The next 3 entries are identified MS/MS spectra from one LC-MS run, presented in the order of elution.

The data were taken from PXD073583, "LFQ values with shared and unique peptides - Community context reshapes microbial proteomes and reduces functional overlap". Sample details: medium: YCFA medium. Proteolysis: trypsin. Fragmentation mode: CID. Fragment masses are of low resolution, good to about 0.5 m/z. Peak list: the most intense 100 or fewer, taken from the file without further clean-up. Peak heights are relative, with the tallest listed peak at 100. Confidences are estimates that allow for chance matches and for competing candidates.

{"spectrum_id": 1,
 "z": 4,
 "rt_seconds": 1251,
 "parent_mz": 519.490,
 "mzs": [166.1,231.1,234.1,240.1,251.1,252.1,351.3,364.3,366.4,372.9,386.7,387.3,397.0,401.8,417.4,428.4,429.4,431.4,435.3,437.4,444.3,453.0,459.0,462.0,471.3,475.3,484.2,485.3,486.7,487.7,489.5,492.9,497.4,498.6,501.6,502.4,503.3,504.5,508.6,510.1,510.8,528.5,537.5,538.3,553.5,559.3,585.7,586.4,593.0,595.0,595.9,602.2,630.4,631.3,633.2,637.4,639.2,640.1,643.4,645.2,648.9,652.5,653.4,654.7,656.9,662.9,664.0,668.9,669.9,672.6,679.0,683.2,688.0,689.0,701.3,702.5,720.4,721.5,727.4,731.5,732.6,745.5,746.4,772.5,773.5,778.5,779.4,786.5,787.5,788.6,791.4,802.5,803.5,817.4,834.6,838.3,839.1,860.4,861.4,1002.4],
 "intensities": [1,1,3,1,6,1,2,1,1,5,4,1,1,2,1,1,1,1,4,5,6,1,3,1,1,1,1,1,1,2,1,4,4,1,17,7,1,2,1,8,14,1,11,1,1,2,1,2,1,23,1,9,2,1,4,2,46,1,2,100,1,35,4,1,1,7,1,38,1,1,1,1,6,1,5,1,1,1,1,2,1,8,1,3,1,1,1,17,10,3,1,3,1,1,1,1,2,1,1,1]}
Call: AAEKADDADDAEAATEEKPK
Confidence: firm
Intensity explained: 68%
Backbone bonds with an ion: 10 of 19
Species: Butyrivibrio fibrisolvens
Peak identities:
- 645.2: y18(3+)
- 639.2: y18-H2O(3+)
- 668.9: y19(3+)
- 652.5: y12(2+)
- 595.0: y11(2+)
- 501.6: b10(2+) or y9(2+)
- 537.5: y10(2+) or b11(2+)
- 602.2: y17(3+) or b12(2+)
- 745.5: y14(2+)
- 251.1: y4(2+)
- 444.3: b9(2+)
- 688.0: y13(2+)
- 701.3: b7
- 437.4: y8(2+)
- 497.4: y14(3+)
- 386.7: b8(2+)
- 802.5: y7
- 772.5: b8
- 351.3: b7(2+)
- 731.5: y6
- 702.5: b7+i
- 732.6: y6+i
- 803.5: y7+i
- 773.5: b8+i

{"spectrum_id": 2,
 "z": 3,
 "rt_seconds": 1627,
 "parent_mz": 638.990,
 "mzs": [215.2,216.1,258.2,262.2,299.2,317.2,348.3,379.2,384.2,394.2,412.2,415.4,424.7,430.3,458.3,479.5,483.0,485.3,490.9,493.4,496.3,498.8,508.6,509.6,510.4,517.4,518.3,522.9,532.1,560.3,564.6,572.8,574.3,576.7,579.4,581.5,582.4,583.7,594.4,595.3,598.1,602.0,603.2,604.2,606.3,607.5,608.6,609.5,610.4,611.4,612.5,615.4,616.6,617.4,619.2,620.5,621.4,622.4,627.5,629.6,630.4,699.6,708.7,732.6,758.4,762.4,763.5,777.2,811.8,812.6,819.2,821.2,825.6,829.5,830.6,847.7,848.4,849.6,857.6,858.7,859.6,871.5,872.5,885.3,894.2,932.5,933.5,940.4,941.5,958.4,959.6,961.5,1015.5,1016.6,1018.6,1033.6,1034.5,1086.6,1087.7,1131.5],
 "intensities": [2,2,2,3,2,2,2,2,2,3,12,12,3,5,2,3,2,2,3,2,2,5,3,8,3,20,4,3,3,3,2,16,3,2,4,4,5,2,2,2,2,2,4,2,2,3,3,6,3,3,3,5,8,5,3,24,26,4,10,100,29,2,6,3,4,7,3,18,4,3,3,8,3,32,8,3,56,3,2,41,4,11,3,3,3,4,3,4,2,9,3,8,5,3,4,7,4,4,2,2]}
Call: AQYHEEISKPVTQEQK
Confidence: firm
Intensity explained: 39%
Backbone bonds with an ion: 9 of 15
Species: Butyrivibrio fibrisolvens
Peak identities:
- 629.6: b5
- 858.7: y14(2+)
- 829.5: y7
- 777.2: y13(2+)
- 572.8: y14(3+)
- 415.4: y7(2+)
- 871.5: b7
- 958.4: b8
- 830.6: y7+i
- 821.2: b14(2+)
- 758.4: b6
- 1086.6: b9
- 872.5: b7+i
- 732.6: y6
- 959.6: b8+i
- 1087.7: b9+i

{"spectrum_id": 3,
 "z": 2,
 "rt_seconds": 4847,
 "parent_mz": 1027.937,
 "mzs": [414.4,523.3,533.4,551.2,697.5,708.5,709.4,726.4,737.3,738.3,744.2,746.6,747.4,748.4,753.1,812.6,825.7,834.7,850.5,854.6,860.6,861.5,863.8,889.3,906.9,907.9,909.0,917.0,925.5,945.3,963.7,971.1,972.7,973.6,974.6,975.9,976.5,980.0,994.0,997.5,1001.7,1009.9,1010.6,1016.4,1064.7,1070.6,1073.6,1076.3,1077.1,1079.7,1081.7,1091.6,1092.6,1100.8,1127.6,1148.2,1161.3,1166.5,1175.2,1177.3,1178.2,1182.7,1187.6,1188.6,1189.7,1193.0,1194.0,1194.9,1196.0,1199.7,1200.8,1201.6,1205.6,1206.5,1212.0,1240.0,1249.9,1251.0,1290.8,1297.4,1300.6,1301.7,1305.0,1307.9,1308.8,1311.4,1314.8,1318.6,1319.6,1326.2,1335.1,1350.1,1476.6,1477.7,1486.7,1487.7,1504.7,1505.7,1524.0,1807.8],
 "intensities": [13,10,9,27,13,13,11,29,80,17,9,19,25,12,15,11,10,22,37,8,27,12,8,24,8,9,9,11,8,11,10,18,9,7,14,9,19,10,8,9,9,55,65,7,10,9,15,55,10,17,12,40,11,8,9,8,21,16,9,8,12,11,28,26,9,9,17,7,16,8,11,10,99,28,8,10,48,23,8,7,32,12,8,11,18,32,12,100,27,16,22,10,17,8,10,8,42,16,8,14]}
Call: (pyro)-QFEYWLNDSYFDDTTK
Confidence: firm
Intensity explained: 41%
Backbone bonds with an ion: 10 of 15
Species: Butyrivibrio fibrisolvens
Peak identities:
- 1318.6: y11
- 1205.6: y10
- 737.3: b5
- 1504.7: y12
- 1091.6: y9
- 850.5: b6
- 726.4: y6
- 1187.6: y10-H2O
- 1206.5: y10+i
- 1319.6: y11+i
- 551.2: b4
- 1188.6: y10-H2O+i
- 889.3: y7
- 834.7: y13(2+)
- 976.5: y8
- 1476.6: b11
- 738.3: b5+i
- 1505.7: y12+i
- 1166.5: b9
- 753.1: y12(2+)
- 1807.8: b14
- 1092.6: y9+i
- 523.3: a4
- 1486.7: y12-H2O
- 1477.7: b11+i